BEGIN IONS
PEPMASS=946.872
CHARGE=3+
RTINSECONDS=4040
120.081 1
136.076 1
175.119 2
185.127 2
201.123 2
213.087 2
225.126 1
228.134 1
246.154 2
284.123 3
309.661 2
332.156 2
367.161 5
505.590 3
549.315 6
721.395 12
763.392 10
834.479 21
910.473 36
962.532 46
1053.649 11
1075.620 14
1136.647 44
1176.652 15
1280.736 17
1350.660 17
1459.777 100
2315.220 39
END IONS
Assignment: ALVEGLKDLLLDVPDATIQLSQFIAR
Conf.: good
Close rivals: nothing close
Modifications: none; Chemical formula: C129H216N32O39; Calculated mass: 2837.5902 Da; Intensity explained: 57%; Residues whose order the peaks leave open: A1-L2, V3-D12, P14-A16, S21-I24
Peak assignments: immonium F = 120.08; y1 = 175.12; b2 = 185.13; int. LS = 201.12; int. PD = 213.09; y2 = 246.15; int. PDA = 284.12; y6 = 721.40; y7 = 834.48; y8 = 962.53; y9 = 1075.62; y10 = 1176.65; b12 = 1280.74; y13 = 1459.78

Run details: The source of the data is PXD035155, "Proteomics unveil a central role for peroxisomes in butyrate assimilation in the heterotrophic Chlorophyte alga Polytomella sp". The sample comes from Polytomella sp. SAG 198.80. Conditions of this sample: strain: SAG 198.80; material: cells; medium: HBP medium with butyrate (1 gC/L); time: exponential growth phase. The peptides result from digestion with trypsin. The measurements were made on Q Exactive HF.